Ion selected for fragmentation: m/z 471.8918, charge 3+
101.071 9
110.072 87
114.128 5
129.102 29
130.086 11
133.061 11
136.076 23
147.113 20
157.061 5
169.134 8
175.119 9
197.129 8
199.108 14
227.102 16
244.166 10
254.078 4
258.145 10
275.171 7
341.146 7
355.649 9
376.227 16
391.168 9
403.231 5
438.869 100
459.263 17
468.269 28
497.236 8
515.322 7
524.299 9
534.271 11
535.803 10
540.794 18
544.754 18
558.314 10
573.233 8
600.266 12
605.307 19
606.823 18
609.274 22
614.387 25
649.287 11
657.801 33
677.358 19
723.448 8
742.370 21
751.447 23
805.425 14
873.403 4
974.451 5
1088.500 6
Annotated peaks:
| m/z | ion |
|---|---|
| 147.113 | y1 |
| 275.171 | y2 |
| 403.231 | y3 |
| 534.271 | y4 |
| 605.307 | y5 |
| 742.370 | y6 |
| 873.403 | y7 |
| 974.451 | y8 |
| 1088.500 | y9 |
| 544.754 | y9^2+ |
| 609.274 | y10^2+ |
| 657.801 | y11^2+ |
| 438.869 | y11^3+ |
| 197.129 | b2 |
| 129.102 | y1-H2O |
| 130.086 | y1-NH3 |
| 258.145 | y2-NH3 |
| 600.266 | y10-H2O^2+ |
| 649.287 | y11-NH3^2+ |
| 169.134 | a2 |
| 341.146 | internal-PEN |
| 573.233 | internal-PENTM |
| 101.071 | immonium Q |
| 110.072 | immonium H |
Best candidate: VPENTMHAMQQK (confidence 0.99)
Explained intensity: 58%; Organism: Mus musculus; Observed mass: 1412.654 Da; Stretches of unproven order: none

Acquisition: Derived from Mus musculus. The sample: material: brain. Proteins were cut into peptides with trypsin. Measured on Q Exactive.